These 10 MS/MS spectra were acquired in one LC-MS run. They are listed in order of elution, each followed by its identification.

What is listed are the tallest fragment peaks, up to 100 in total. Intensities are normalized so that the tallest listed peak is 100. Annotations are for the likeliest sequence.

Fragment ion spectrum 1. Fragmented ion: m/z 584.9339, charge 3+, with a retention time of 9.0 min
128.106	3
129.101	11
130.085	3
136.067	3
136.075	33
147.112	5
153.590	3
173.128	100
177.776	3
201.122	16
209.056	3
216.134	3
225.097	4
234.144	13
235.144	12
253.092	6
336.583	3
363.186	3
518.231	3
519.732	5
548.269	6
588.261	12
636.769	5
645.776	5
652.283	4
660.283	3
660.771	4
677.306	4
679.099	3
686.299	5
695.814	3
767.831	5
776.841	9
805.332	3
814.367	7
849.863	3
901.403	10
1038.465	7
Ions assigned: 147.112 = y(1) +K, 234.144 = y(2) +S, 363.186 = y(3) +E, 548.269 = y(5) +GQ, 677.306 = y(6) +E, 814.367 = y(7) +H, 901.403 = y(8) +S, 1038.465 = y(9) +H, 519.732 = y(9)^2+, 588.261 = y(10)^2+ +H, 645.776 = y(11)^2+ +D, 776.841 = y(13)^2+ +YV, 518.231 = y(13)^3+, 201.122 = b(2) +SI, 695.814 = b(12)^2+, 129.101 = y(1)-18, 130.085 = y(1)-17, 216.134 = y(2)-18, 660.283 = y(6)-17, 636.769 = y(11)-18^2+, 686.299 = y(12)-18^2+, 767.831 = y(13)-18^2+, 173.128 = a(2), 225.097 = internal-HS, 253.092 = internal-DH, 136.075 = immonium Y
Interpretation: SIYVDHHSHEGQESK - 99%
Precursor error: -3.7 ppm
From protein: Chlorite dismutase (cld2, A0A0K2GDB5)
Location: 112-126

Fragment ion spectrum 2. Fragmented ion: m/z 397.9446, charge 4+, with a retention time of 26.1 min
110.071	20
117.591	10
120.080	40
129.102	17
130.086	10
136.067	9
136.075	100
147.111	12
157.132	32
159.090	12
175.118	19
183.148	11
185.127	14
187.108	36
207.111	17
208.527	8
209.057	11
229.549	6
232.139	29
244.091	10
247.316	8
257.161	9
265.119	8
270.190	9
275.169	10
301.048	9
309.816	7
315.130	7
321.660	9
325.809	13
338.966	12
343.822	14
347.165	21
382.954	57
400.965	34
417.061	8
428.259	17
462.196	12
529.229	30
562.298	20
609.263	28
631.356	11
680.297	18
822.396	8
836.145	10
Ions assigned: 175.118 = y(1) +R, 529.229 = y(4) +GHC(cam), 265.119 = y(4)^2+, 321.660 = y(5)^2+ +I, 270.190 = b(2) +RL, 562.298 = b(4) +EY, 315.130 = internal-ANE, 110.071 = immonium H, 136.075 = immonium Y
Interpretation: RLEYANEAIGHC(cam)R - 90%
Precursor error: -5.2 ppm
From protein: Putative Peptidase U62, TldE-like (NITMOv2_4830, A0A0K2GJR6)
Location: 135-147

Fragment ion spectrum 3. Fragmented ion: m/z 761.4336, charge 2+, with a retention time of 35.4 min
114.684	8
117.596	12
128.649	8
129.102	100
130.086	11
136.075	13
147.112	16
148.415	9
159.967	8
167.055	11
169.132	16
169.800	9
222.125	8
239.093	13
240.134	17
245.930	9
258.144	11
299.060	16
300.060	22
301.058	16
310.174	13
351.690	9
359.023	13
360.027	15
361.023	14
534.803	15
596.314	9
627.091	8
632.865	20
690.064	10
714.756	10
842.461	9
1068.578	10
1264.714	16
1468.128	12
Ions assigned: 147.112 = y(1) +K, 310.174 = y(2) +Y, 534.803 = y(8)^2+, 1264.714 = y(10) +PV, 632.865 = y(10)^2+, 258.144 = b(2) +KE, 129.102 = y(1)-18, 130.086 = y(1)-17, 240.134 = b(2)-18, 136.075 = immonium Y
Interpretation: KEPVKEQIFLYK - 90%
Precursor error: -5.0 ppm
From protein: DNA gyrase subunit B (gyrB, A0A0K2G792)
Location: 218-229

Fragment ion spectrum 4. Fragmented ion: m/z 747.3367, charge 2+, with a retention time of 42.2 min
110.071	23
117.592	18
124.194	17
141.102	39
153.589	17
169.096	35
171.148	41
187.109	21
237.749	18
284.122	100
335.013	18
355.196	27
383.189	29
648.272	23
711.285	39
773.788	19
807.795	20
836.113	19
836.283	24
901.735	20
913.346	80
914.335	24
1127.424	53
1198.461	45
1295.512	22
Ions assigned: 711.285 = y(6), 913.346 = y(8) +SD, 1127.424 = y(10) +DV, 1198.461 = y(11) +A, 1295.512 = y(12) +P, 648.272 = y(12)^2+, 171.148 = a(2), 284.122 = internal-PAD, 383.189 = internal-VPAD
Interpretation: VVPADVSDMSSC(cam)AR - 90%
Precursor error: -4.1 ppm
From protein: Putative Adenosylhomocysteine nucleosidase (NITMOv2_0720, A0A0K2G857)
Location: 9-22

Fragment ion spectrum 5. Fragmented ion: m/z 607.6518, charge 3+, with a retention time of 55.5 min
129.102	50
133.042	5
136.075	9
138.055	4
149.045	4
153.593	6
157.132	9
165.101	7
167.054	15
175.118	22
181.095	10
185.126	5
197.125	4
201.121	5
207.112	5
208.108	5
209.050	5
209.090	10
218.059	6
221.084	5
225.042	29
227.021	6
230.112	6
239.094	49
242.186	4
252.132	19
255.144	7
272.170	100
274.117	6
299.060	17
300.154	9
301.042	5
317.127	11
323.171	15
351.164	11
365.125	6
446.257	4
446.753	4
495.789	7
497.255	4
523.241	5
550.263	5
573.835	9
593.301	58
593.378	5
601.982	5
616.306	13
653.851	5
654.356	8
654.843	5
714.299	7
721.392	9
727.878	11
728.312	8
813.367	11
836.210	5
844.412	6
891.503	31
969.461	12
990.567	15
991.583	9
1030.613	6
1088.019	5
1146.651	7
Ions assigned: 175.118 = y(1) +R, 593.301 = y(5), 721.392 = y(6) +K, 891.503 = y(8) +GL, 446.257 = y(8)^2+, 990.567 = y(9) +V, 495.789 = y(9)^2+, 1146.651 = y(11) +GV, 573.835 = y(11)^2+, 653.851 = y(12)^2+ +C(cam), 208.108 = b(2)-18, 209.090 = b(2)-17, 351.164 = b(4)-17, 497.255 = b(5)-18, 714.299 = b(7)-18, 813.367 = b(8)-18, 969.461 = b(10)-18, 654.356 = b(13)-18^2+, 654.843 = b(13)-17^2+, 601.982 = parent-17^3+, 317.127 = internal-C(cam)GV, 365.125 = internal-FC(cam)G, 133.042 = immonium C(cam), 136.075 = immonium Y
Interpretation: QPAAFC(cam)GVVGLKPTYGR - 90%
Precursor error: -3.7 ppm
From protein: Glutamyl-tRNA(Gln) amidotransferase subunit A (gatA, A0A0K2GG32)
Location: 181-197

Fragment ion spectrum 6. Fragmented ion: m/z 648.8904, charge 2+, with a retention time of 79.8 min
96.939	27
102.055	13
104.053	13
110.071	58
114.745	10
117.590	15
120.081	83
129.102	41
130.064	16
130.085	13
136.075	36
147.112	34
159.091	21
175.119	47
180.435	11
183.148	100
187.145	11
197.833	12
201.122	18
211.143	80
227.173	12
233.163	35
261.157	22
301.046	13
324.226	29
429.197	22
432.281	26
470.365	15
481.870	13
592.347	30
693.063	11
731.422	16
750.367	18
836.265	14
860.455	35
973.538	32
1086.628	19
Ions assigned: 147.112 = y(1) +K, 432.281 = y(4) +VSV, 731.422 = y(7) +DAI, 973.538 = y(9) +LE, 1086.628 = y(10) +L, 592.347 = y(11)^2+ +P, 211.143 = b(2) +LP, 324.226 = b(3) +L, 129.102 = y(1)-18, 130.085 = y(1)-17, 183.148 = a(2), 429.197 = internal-LEDA, 102.055 = immonium E
Interpretation: LPLLEDAIVSVK - 99%
Precursor error: -2.9 ppm
From protein: DNA-binding response regulator in two-component regulatory system with PhoR (Or CreC) (phoB, A0A0K2G852)
Location: 212-223

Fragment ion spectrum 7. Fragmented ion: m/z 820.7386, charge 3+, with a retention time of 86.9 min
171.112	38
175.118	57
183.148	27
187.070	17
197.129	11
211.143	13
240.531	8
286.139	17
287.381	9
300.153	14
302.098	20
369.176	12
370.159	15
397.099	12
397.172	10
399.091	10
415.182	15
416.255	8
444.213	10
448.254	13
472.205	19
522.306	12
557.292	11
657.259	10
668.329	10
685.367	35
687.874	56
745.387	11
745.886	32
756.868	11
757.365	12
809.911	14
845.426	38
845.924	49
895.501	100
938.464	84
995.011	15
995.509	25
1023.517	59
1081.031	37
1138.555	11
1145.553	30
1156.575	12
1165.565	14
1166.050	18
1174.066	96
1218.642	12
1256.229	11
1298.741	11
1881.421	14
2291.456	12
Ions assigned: 175.118 = y(1) +R, 522.306 = y(4) +YAI, 685.367 = y(5) +Y, 895.501 = y(7) +PL, 448.254 = y(7)^2+, 1218.642 = y(9) +WH, 687.874 = y(10)^2+ +R, 745.387 = y(11)^2+ +D, 809.911 = y(12)^2+ +E, 845.426 = y(13)^2+ +A, 938.464 = y(14)^2+ +W, 995.011 = y(15)^2+ +L, 1023.517 = y(16)^2+ +G, 1081.031 = y(17)^2+ +D, 1145.553 = y(18)^2+ +E, 1174.066 = y(19)^2+ +G, 171.112 = b(2) +IG, 300.153 = b(3) +E, 415.182 = b(4) +D, 472.205 = b(5) +G, 668.329 = y(5)-17, 1165.565 = y(19)-17^2+, 397.172 = b(4)-18, 183.148 = internal-PL-28, 187.070 = internal-GE, 211.143 = internal-PL, 286.139 = internal-DGL, 302.098 = internal-GED, 845.924 = y(13)^2+ iso1, 995.509 = y(15)^2+ iso1
Interpretation: IGEDGLWAEDRWHPLYYAIR - 99%
Precursor error: -3.4 ppm

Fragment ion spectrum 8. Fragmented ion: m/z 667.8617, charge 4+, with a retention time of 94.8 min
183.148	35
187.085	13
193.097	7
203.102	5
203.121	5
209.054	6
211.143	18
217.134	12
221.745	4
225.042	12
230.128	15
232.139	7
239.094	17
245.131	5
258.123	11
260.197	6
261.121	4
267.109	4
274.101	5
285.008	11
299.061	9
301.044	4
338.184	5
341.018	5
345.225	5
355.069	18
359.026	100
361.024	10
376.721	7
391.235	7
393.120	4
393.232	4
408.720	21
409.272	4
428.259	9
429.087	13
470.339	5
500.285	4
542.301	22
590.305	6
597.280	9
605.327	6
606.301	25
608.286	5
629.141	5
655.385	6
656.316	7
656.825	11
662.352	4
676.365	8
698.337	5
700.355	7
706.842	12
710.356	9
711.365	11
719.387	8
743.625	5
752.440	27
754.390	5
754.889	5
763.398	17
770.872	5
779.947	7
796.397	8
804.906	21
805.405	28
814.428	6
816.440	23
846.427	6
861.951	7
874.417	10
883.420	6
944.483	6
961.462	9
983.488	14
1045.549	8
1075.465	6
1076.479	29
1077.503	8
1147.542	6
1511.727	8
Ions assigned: 232.139 = y(2) +GR, 345.225 = y(3) +I, 606.301 = y(5) +NM(ox), 719.387 = y(6) +I, 816.440 = y(7) +P, 408.720 = y(7)^2+, 211.143 = b(2) +IP, 700.355 = b(7), 763.398 = b(14)^2+, 428.259 = y(4)-64, 542.301 = y(5)-64, 655.385 = y(6)-64, 752.440 = y(7)-64, 376.721 = y(7)-64^2+, 754.390 = b(14)-18^2+, 183.148 = a(2), 754.889 = b(14)-18^2+ iso1
Interpretation: IPPYGTALLMTHETLTIPINM(ox)IGR - 90%
Precursor error: +1.8 ppm
From protein: Putative dCTP deaminase (NITMOv2_3786, A0A0K2GHR9)
Location: 63-86
Apparently also in the isolation window: MLDASSTFYGYSADVMLK, charge 3, m/z 666.97; its peaks: 245.131 = b(2), 260.197 = y(2), 391.235 = y(3), 605.327 = y(5), 676.365 = y(6), 983.488 = y(9)

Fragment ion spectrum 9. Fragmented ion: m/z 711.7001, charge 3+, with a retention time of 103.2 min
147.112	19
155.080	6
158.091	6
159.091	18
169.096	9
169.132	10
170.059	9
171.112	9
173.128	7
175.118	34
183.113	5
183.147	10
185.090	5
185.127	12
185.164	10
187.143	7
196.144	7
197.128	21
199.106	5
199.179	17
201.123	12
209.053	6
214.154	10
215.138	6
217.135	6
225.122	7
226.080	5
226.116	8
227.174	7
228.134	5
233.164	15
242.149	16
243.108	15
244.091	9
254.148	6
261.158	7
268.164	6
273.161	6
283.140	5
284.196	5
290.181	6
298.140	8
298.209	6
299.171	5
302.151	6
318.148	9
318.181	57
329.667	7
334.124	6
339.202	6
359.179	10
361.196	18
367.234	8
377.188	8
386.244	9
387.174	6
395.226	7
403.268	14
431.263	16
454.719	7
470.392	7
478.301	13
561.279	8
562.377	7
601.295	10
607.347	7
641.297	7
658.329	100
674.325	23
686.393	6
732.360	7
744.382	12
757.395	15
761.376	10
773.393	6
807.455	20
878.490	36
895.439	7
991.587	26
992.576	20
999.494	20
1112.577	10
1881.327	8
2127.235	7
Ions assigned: 175.118 = y(1) +R, 361.196 = y(2) +W, 561.279 = y(4) +AE, 658.329 = y(5) +P, 329.667 = y(5)^2+, 757.395 = y(6) +V, 999.494 = y(8) +NQ, 1112.577 = y(9) +L, 242.149 = b(2) +QL, 299.171 = b(3) +G, 158.091 = y(1)-17, 641.297 = y(5)-17, 225.122 = b(2)-17, 395.226 = b(4)-17, 214.154 = a(2), 268.164 = internal-VPA, 284.196 = internal-LGL, 298.140 = internal-PAE, 159.091 = immonium W
Interpretation: QLGLYWM(ox)LLNQVPAEWR - 99%
Precursor error: -4.3 ppm
From protein: Response regulator receiver protein (NITMOv2_2679, A0A0K2GDQ9)
Location: 132-148
Apparently also in the isolation window: LGFLIATVEFALK, charge 2, m/z 711.42; its peaks: 147.112 = y(1), 171.112 = b(2), 318.181 = b(3), 431.263 = b(4), 478.301 = y(4), 607.347 = y(5), 807.455 = y(7), 878.490 = y(8)

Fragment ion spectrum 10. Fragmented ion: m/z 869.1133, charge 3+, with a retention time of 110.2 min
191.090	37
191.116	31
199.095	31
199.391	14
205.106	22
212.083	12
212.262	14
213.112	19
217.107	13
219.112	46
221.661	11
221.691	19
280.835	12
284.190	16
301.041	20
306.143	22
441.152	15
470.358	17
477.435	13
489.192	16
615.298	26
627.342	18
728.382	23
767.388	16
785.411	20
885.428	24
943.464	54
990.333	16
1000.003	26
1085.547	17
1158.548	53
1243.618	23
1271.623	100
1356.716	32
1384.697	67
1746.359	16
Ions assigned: 627.342 = b(5), 885.428 = b(7) +EE, 1158.548 = b(9) +C(cam)L, 1271.623 = b(10) +I, 1384.697 = b(11) +L, 943.464 = b(15)^2+, 1000.003 = b(16)^2+ +I, 306.143 = y(3)-18, 1356.716 = a(11)
Interpretation: LRIEDEEC(cam)LILKEEDILGIFAS - 90%
Precursor error: -6.8 ppm
From protein: Co-chaperonin GroES (groS, A0A0K2GAU8)
Location: 78-99

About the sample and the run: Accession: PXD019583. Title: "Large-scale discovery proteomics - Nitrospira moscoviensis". The biological material was derived from Nitrospira moscoviensis. The sample: run type: fraction series; strain: M-1; genome: NZ_CP011801.1; material: cells; medium: NOB mineral salts medium with nitrite; setting: membrane bioreactor, steady state; extract: soluble protein fraction, high pH reversed-phase fractionated; fraction: high pH fraction 8. Digestion protease: trypsin. The mass spectrometer used for acquisition was Q Exactive.